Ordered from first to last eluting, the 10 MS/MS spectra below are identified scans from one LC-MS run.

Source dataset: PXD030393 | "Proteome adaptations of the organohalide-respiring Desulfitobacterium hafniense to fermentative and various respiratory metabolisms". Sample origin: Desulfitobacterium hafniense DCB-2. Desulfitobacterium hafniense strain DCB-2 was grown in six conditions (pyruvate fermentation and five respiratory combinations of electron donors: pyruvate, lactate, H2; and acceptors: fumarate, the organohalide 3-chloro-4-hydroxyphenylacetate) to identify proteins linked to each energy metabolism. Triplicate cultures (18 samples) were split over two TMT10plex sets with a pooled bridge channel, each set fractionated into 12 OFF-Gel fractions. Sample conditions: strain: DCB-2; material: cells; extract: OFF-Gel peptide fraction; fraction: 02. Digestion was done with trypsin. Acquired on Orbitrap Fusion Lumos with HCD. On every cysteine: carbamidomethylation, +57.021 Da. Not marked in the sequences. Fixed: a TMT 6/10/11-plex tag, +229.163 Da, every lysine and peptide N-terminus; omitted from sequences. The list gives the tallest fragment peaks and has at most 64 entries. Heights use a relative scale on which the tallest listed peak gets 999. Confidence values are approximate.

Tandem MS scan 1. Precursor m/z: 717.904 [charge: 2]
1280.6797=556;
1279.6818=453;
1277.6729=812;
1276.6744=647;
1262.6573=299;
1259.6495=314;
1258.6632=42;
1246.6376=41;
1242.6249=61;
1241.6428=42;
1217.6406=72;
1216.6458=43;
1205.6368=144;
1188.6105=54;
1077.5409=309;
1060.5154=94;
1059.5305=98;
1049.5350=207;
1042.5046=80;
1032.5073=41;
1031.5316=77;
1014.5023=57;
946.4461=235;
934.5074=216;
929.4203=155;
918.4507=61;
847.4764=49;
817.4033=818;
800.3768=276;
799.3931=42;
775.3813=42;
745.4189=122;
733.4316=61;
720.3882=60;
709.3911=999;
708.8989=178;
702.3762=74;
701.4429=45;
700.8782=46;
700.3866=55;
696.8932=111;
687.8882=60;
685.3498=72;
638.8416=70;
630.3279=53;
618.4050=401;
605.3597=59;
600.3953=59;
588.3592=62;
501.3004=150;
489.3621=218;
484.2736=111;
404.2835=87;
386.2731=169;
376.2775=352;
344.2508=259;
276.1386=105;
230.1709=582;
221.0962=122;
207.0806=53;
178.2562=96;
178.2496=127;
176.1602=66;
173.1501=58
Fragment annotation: 376.2775 y1 +K; 489.3621 y2 +L; 618.4050 y3 +E; 733.4316 y4 +D; 847.4764 y5 +N; 934.5074 y6 +S; 1049.5350 y7 +D; 386.2731 b1 +R; 501.3004 b2 +D; 702.3762 b4 +SN; 817.4033 b5 +D; 946.4461 b6 +E; 1059.5305 b7 +L; 600.3953 y3-H2O; 1031.5316 y7-H2O; 1032.5073 y7-NH3; 484.2736 b2-NH3; 685.3498 b4-NH3; 799.3931 b5-H2O; 800.3768 b5-NH3; 929.4203 b6-NH3; 1042.5046 b7-NH3; 918.4507 a6; 708.8989 prec-H2O^2; 709.3911 prec-NH3^2; 230.1709 tag ion
Match: RDSNDELK (very high, 99%)

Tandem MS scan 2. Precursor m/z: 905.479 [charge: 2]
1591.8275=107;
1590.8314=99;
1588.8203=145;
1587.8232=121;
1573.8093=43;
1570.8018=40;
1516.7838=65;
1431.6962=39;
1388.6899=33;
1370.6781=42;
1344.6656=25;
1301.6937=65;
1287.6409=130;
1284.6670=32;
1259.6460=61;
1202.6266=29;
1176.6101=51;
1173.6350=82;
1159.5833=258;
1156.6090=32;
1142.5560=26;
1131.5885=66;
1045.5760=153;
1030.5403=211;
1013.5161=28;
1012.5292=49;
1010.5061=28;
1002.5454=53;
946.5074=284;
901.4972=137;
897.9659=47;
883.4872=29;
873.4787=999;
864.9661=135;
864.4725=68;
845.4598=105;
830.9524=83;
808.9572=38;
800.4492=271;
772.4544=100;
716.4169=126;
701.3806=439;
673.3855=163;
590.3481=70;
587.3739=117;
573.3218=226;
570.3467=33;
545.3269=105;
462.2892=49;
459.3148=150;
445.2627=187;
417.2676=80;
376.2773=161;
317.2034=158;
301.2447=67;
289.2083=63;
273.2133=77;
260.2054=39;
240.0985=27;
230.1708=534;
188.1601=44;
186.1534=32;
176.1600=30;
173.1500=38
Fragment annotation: 376.2773 y1 +K; 1010.5061 y6; 317.2034 b1 +S; 445.2627 b2 +Q; 573.3218 b3 +Q; 701.3806 b4 +Q; 800.4492 b5 +V; 901.4972 b6 +T; 1030.5403 b7 +E; 1159.5833 b8 +E; 1287.6409 b9 +Q; 459.3148 y2-CH4SO; 587.3739 y3-CH4SO; 716.4169 y4-CH4SO; 845.4598 y5-CH4SO; 946.5074 y6-CH4SO; 1045.5760 y7-CH4SO; 1173.6350 y8-CH4SO; 1301.6937 y9-CH4SO; 883.4872 b6-H2O; 1012.5292 b7-H2O; 1013.5161 b7-NH3; 1142.5560 b8-NH3; 1370.6781 b10-CH4SO; 289.2083 a1; 417.2676 a2; 545.3269 a3; 673.3855 a4; 772.4544 a5; 1002.5454 a7; 1131.5885 a8; 1259.6460 a9; 873.4787 prec-CH4SO^2; 230.1708 tag ion
Match: SQQQVTEEQM[+15.9949]K (very high, 99%)

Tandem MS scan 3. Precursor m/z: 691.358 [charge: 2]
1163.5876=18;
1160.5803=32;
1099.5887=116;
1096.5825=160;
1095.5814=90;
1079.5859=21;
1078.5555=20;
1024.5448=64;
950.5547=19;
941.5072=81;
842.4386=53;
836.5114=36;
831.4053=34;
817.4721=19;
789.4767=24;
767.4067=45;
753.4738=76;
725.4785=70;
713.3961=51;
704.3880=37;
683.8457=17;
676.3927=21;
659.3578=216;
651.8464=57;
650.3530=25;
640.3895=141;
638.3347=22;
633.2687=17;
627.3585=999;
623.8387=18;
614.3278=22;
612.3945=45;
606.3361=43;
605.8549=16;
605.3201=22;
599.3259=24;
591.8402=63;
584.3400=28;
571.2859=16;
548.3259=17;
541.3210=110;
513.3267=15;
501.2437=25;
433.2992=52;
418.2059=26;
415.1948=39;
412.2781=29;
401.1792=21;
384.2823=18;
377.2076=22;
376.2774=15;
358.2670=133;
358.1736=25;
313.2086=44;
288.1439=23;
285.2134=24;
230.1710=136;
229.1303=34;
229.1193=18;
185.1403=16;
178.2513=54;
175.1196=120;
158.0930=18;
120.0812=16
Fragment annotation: 175.1196 y1 +R; 418.2059 y3 +NE; 377.2076 b1 +M[+15.9949]; 605.3201 b3 +VE; 704.3880 b4 +V; 817.4721 b5 +I; 1078.5555 b7 +M[+15.9949]N; 158.0930 y1-NH3; 401.1792 y3-NH3; 501.2437 y4-CH4SO; 614.3278 y5-CH4SO; 713.3961 y6-CH4SO; 842.4386 y7-CH4SO; 941.5072 y8-CH4SO; 412.2781 b2-CH4SO; 541.3210 b3-CH4SO; 640.3895 b4-CH4SO; 753.4738 b5-CH4SO; 676.3927 a4; 789.4767 a5; 659.3578 prec-CH4SO^2; 230.1710 tag ion
Match: M[+15.9949]VEVIM[+15.9949]NER (high, 90%)

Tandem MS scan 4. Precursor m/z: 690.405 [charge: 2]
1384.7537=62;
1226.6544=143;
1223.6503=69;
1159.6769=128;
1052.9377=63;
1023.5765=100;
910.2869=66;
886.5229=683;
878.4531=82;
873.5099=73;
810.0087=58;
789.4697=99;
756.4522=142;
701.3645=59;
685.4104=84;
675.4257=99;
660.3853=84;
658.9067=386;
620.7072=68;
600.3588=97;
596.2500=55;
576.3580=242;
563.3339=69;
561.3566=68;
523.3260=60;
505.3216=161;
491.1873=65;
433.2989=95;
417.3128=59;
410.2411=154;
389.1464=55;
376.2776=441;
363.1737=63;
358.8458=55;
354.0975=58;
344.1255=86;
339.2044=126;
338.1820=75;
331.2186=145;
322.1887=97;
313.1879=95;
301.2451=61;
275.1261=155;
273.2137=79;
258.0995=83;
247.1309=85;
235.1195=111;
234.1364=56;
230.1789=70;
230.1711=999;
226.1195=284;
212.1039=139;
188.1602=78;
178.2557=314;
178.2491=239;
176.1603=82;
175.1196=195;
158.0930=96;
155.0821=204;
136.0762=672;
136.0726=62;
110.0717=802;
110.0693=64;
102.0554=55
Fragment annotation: 376.2776 y1 +K; 433.2989 y2 +G; 561.3566 y3 +Q; 789.4697 y5 +LD; 331.2186 b1 +T; 230.1711 tag ion
Match: TIM[+15.9949]LDQGK (high, 90%)

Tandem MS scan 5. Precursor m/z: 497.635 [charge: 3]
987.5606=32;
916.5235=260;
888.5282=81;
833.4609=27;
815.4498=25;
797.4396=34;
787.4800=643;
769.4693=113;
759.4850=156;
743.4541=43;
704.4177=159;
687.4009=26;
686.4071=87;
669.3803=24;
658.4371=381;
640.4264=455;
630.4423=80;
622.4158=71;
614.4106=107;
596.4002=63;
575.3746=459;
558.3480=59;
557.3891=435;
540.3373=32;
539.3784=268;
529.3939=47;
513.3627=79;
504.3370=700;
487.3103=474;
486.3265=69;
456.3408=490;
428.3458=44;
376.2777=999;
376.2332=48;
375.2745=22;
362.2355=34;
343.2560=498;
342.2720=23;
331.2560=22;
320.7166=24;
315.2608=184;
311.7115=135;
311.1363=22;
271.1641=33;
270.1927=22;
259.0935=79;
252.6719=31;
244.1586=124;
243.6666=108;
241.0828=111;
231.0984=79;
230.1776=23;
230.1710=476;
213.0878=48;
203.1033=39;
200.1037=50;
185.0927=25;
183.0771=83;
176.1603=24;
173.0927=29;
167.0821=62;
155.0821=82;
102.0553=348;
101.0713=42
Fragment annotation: 376.2777 y1 +K; 504.3370 y2 +Q; 252.6719 y2^2; 575.3746 y3 +A; 704.4177 y4 +E; 833.4609 y5 +E; 343.2560 b1 +I; 456.3408 b2 +L; 557.3891 b3 +T; 658.4371 b4 +T; 787.4800 b5 +E; 916.5235 b6 +E; 987.5606 b7 +A; 486.3265 y2-H2O; 487.3103 y2-NH3; 244.1586 y2-NH3^2; 558.3480 y3-NH3; 686.4071 y4-H2O; 815.4498 y5-H2O; 539.3784 b3-H2O; 640.4264 b4-H2O; 769.4693 b5-H2O; 315.2608 a1; 428.3458 a2; 529.3939 a3; 630.4423 a4; 759.4850 a5; 888.5282 a6; 185.0927 internal-TT-H2O; 200.1037 internal-AQ; 203.1033 internal-TT; 213.0878 internal-TE-H2O; 231.0984 internal-TE; 241.0828 internal-EE-H2O; 259.0935 internal-EE; 101.0713 immonium Q; 102.0553 immonium E; 230.1710 tag ion
Match: ILTTEEAQK (very high, 99%)

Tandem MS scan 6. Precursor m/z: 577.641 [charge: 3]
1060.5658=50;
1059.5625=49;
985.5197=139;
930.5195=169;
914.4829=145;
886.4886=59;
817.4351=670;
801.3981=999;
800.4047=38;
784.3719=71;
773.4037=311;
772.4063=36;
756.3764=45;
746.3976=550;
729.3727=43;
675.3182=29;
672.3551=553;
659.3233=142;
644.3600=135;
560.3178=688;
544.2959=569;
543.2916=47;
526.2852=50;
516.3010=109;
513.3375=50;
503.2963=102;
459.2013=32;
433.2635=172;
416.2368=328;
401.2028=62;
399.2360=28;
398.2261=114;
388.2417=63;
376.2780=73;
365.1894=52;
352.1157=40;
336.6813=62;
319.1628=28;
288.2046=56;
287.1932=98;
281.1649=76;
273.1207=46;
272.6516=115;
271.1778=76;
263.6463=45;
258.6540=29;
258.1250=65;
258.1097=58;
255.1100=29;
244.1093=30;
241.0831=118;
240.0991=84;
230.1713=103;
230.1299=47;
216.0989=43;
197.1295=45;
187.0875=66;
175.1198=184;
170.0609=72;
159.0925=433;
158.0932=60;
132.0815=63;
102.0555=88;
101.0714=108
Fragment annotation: 175.1198 y1 +R; 288.2046 y2 +I; 503.2963 y4 +SQ; 560.3178 y5 +G; 746.3976 y6 +W; 817.4351 y7 +A; 930.5195 y8 +I; 1059.5625 y9 +E; 287.1932 b1 +G; 416.2368 b2 +E; 544.2959 b3 +Q; 672.3551 b4 +Q; 801.3981 b5 +E; 914.4829 b6 +I; 985.5197 b7 +A; 158.0932 y1-NH3; 271.1778 y2-NH3; 399.2360 y3-NH3; 543.2916 y5-NH3; 729.3727 y6-NH3; 365.1894 y6-NH3^2; 800.4047 y7-NH3; 398.2261 b2-H2O; 526.2852 b3-H2O; 784.3719 b5-NH3; 388.2417 a2; 516.3010 a3; 644.3600 a4; 773.4037 a5; 886.4886 a6; 216.0989 internal-SQ; 230.1299 internal-AW-CO; 240.0991 internal-EQ-H2O; 244.1093 internal-WG; 255.1100 internal-GSQ-H2O; 258.1097 internal-EQ; 258.1250 internal-AW; 273.1207 internal-GSQ; 459.2013 internal-WGSQ; 101.0714 immonium Q; 102.0555 immonium E; 159.0925 immonium W; 230.1713 tag ion; 1060.5658 y9 isotope
Match: GEQQEIAWGSQIR (very high, 99%)

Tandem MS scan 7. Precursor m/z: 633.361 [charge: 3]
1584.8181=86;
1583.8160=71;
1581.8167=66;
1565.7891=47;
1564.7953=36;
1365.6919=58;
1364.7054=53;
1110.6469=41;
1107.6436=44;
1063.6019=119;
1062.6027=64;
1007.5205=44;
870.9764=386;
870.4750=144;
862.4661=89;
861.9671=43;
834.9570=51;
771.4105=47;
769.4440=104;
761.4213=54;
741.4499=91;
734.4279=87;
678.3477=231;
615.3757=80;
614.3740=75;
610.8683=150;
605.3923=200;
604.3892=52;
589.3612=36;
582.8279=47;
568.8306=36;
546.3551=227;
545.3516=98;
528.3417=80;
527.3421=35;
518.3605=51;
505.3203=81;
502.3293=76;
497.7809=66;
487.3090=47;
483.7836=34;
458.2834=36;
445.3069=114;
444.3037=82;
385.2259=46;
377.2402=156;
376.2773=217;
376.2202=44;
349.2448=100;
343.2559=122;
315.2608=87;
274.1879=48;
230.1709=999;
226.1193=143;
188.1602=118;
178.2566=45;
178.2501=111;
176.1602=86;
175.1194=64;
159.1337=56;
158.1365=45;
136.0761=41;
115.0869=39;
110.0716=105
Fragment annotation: 376.2773 y1 +K; 505.3203 y2 +E; 734.4279 y4 +TQ; 610.8683 y6^2 +KE; 761.4213 y8^2 +WD; 377.2402 b1 +F; 678.3477 b3 +WD; 582.8279 b5^2 +KE; 487.3090 y2-H2O; 349.2448 a1; 230.1709 tag ion
Match: FWDKETQEK (very high, 98%)

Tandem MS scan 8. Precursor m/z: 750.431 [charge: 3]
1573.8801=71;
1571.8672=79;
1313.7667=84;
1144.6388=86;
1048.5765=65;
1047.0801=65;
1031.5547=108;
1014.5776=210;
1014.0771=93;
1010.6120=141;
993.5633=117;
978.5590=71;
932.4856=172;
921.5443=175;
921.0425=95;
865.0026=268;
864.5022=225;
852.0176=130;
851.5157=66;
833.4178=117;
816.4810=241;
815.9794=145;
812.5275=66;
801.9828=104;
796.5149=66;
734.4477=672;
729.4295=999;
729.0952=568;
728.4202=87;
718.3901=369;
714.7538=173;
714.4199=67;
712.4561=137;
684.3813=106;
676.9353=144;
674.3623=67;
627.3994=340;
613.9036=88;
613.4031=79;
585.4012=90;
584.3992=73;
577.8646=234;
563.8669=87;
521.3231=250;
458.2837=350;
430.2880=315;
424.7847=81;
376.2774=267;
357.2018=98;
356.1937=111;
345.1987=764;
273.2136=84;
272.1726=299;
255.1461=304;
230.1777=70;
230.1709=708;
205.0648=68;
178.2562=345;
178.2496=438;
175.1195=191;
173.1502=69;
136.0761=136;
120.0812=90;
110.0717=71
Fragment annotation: 175.1195 y1 +R; 272.1726 y2 +P; 345.1987 b1 +D; 458.2837 b2 +I; 684.3813 b4 +PE; 521.3231 b5^2 +K; 577.8646 b6^2 +L; 627.3994 b7^2 +V; 676.9353 b8^2 +V; 734.4477 b9^2 +D; 815.9794 b10^2 +Y; 255.1461 y2-NH3; 356.1937 y3-NH3; 718.3901 y6-CH4SO; 833.4178 y7-CH4SO; 932.4856 y8-CH4SO; 1031.5547 y9-CH4SO; 1144.6388 y10-CH4SO; 430.2880 a2; 729.0952 prec-CH4SO^3; 796.5149 internal-PEKLV; 136.0761 immonium Y; 230.1709 tag ion; 729.4295 prec-CH4SO^3 isotope; 816.4810 b10^2 isotope
Match: DIPEKLVVDYVM[+15.9949]TPR (very high, 99%)

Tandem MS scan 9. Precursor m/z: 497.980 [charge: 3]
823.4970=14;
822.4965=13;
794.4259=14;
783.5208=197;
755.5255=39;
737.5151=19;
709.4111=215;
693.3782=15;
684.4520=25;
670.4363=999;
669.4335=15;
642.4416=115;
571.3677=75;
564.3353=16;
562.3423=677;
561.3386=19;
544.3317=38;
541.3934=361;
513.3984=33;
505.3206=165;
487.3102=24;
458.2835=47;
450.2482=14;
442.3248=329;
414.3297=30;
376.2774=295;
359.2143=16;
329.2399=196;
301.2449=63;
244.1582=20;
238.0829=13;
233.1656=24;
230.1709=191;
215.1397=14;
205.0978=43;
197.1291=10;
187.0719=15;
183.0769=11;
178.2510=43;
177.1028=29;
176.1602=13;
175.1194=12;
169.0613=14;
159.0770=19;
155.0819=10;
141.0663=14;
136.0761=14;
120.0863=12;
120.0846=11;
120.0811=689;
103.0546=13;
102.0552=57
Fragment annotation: 376.2774 y1 +K; 505.3206 y2 +E; 562.3423 y3 +G; 709.4111 y4 +F; 822.4965 y5 +I; 329.2399 b1 +V; 442.3248 b2 +I; 541.3934 b3 +V; 670.4363 b4 +E; 783.5208 b5 +I; 487.3102 y2-H2O; 244.1582 y2-H2O^2; 544.3317 y3-H2O; 301.2449 a1; 414.3297 a2; 513.3984 a3; 642.4416 a4; 755.5255 a5; 159.0770 internal-GE-CO; 169.0613 internal-GE-H2O; 177.1028 internal-FG-CO; 187.0719 internal-GE; 205.0978 internal-FG; 102.0552 immonium E; 120.0811 immonium F; 230.1709 tag ion; 823.4970 y5 isotope
Match: VIVEIFGEK (very high, 99%)

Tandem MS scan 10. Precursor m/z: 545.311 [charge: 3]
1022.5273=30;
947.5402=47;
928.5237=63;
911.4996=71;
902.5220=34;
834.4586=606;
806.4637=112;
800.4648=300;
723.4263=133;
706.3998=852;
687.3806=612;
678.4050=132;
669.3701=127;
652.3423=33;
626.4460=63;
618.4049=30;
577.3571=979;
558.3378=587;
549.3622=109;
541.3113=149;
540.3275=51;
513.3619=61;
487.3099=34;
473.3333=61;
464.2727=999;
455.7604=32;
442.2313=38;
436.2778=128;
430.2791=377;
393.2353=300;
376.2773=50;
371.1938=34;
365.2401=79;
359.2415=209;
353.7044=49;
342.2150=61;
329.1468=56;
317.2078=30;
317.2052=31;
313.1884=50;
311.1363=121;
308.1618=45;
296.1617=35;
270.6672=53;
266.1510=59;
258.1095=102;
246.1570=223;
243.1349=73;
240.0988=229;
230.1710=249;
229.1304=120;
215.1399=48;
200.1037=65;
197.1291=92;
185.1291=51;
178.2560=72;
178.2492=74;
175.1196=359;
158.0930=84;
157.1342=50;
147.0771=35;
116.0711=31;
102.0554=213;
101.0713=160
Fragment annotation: 175.1196 y1 +R; 246.1570 y2 +A; 359.2415 y3 +L; 430.2791 y4 +A; 558.3378 y5 +Q; 687.3806 y6 +E; 800.4648 y7 +L; 928.5237 y8 +Q; 393.2353 b1 +Y; 464.2727 b2 +A; 577.3571 b3 +L; 706.3998 b4 +E; 834.4586 b5 +Q; 947.5402 b6 +L; 158.0930 y1-NH3; 229.1304 y2-NH3; 342.2150 y3-NH3; 541.3113 y5-NH3; 669.3701 y6-H2O; 911.4996 y8-NH3; 455.7604 y8-H2O^2; 365.2401 a1; 436.2778 a2; 549.3622 a3; 678.4050 a4; 806.4637 a5; 157.1342 internal-AL-CO; 185.1291 internal-AL; 200.1037 internal-QA; 215.1399 internal-LE-CO; 240.0988 internal-EQ-H2O; 243.1349 internal-LE; 258.1095 internal-EQ; 311.1363 internal-EQA-H2O; 313.1884 internal-QAL; 329.1468 internal-EQA; 371.1938 internal-LEQ; 442.2313 internal-ALEQ; 101.0713 immonium Q; 102.0554 immonium E; 230.1710 tag ion
Match: YALEQLEQALAR (very high, 99%)